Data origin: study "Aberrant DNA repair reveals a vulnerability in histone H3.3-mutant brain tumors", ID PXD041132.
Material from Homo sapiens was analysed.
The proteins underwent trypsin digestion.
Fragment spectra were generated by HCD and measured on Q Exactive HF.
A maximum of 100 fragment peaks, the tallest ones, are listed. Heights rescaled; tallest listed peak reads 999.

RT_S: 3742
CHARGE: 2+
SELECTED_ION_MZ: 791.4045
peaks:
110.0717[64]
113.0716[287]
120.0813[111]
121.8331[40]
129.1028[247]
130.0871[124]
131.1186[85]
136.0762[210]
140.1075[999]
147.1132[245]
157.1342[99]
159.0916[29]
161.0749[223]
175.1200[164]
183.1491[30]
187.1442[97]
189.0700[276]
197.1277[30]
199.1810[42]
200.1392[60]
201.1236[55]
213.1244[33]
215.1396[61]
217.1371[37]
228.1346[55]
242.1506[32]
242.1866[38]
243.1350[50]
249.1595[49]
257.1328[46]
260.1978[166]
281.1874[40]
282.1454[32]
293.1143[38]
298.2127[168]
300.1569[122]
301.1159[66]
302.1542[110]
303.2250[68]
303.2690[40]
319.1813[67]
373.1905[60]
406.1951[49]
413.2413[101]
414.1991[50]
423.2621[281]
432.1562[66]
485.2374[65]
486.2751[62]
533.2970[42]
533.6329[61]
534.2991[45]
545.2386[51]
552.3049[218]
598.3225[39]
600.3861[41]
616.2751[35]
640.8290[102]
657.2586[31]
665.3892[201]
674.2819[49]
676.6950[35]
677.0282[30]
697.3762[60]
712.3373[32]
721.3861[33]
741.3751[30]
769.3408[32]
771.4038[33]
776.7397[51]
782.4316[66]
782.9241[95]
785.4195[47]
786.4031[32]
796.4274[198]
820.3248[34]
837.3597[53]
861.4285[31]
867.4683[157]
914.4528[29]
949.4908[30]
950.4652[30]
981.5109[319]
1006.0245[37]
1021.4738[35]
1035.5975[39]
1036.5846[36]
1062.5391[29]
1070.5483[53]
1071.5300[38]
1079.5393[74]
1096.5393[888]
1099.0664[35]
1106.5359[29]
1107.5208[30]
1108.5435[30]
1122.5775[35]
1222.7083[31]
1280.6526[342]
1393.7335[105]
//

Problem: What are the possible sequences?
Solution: GMLK[Propionyl]DNAMLEYLK 0.90

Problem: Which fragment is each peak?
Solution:
mz,ion
129.1028,y1-H2O
130.0871,y1-NH3
136.0762,imm Y
147.1132,y1
161.0749,a2
189.0700,b2
215.1396,int LE-CO
242.1866,y2-H2O
243.1350,int LE
260.1978,y2
293.1143,int EY
298.2127,int LK[Propionyl]
300.1569,int K[Propionyl]D
301.1159,int DNA
302.1542,b3
413.2413,int LK[Propionyl]D
414.1991,int K[Propionyl]DN
423.2621,y3
432.1562,int DNAM
485.2374,int K[Propionyl]DNA
486.2751,b4
534.2991,y4-H2O
552.3049,y4
640.8290,y10 2+
665.3892,y5
697.3762,y11 2+
796.4274,y6
867.4683,y7
981.5109,y8
1096.5393,y9
1280.6526,y10
1393.7335,y11